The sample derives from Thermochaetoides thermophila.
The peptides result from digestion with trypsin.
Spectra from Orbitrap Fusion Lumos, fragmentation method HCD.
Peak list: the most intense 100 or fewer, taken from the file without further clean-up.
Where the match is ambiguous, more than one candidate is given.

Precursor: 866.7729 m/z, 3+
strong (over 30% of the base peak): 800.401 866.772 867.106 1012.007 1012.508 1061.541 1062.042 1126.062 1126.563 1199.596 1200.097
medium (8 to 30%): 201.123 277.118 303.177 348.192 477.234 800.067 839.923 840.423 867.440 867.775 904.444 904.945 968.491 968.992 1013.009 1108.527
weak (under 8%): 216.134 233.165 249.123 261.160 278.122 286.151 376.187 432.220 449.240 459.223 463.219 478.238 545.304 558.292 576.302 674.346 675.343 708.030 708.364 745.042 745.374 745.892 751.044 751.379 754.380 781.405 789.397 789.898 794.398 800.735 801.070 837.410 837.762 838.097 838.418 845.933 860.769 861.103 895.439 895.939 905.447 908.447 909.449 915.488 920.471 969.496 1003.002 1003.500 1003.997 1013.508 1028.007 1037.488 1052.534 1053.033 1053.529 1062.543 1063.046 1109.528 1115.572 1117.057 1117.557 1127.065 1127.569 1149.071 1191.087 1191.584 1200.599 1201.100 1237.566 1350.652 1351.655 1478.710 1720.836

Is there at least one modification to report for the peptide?
None.

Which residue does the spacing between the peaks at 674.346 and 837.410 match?
Subtraction gives 163.064, which matches the residue mass of tyrosine (Y) (163.063).

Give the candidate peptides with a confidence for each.
SLFEVSKETARLEAEAYELEQR - 0.99

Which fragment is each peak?
ion	m/z
b2	201.123
int. SK	216.134
int. LF-CO	233.165
int. FE-CO	249.123
int. LF	261.160
int. FE	277.118
int. FE isotope	278.122
y2-NH3	286.151
y2	303.177
b3	348.192
int. FEV	376.187
y3	432.220
a4	449.240
b4-H2O	459.223
int. FEVS	463.219
b4	477.234
b4 isotope	478.238
y4	545.304
b5-H2O	558.292
b5	576.302
y5	674.346
y12-NH3^2	745.374
b13^2	745.892
y19^3	751.044
y19^3 isotope	751.379
y13^2	789.397
y13^2 isotope	789.898
y20^3	800.067
y20^3 isotope	800.401
y20^3 2nd isotope	800.735
y20^3 3rd isotope	801.070
y6	837.410
y21^3	837.762
y21^3 isotope	838.097
y6 isotope	838.418
y14^2	839.923
y14^2 isotope	840.423
b15^2	845.933
precursor-H2O^3	860.769
precursor-NH3^3	861.103
precursor^3	866.772
precursor^3 isotope	867.106
precursor^3 2nd isotope	867.440
precursor^3 3rd isotope	867.775
y15-H2O^2	895.439
y15-H2O^2 isotope	895.939
y15^2	904.444
y15^2 isotope	904.945
y15^2 2nd isotope	905.447
y7	908.447
y7 isotope	909.449
b8	920.471
y16^2	968.491
y16^2 isotope	968.992
y16^2 2nd isotope	969.496
y17-H2O^2	1003.002
b9-H2O	1003.500
y17^2	1012.007
y17^2 isotope	1012.508
y17^2 2nd isotope	1013.009
y17^2 3rd isotope	1013.508
y8	1037.488
y18-H2O^2	1052.534
y18-NH3^2	1053.033
y18-NH3^2 isotope	1053.529
y18^2	1061.541
y18^2 isotope	1062.042
y18^2 2nd isotope	1062.543
y18^2 3rd isotope	1063.046
y9	1108.527
y9 isotope	1109.528
y19-H2O^2	1117.057
y19-NH3^2	1117.557
y19^2	1126.062
y19^2 isotope	1126.563
y19^2 2nd isotope	1127.065
y19^2 3rd isotope	1127.569
y20-NH3^2	1191.087
y20-NH3^2 isotope	1191.584
y20^2	1199.596
y20^2 isotope	1200.097
y20^2 2nd isotope	1200.599
y20^2 3rd isotope	1201.100
y10	1237.566
y11	1350.652
y11 isotope	1351.655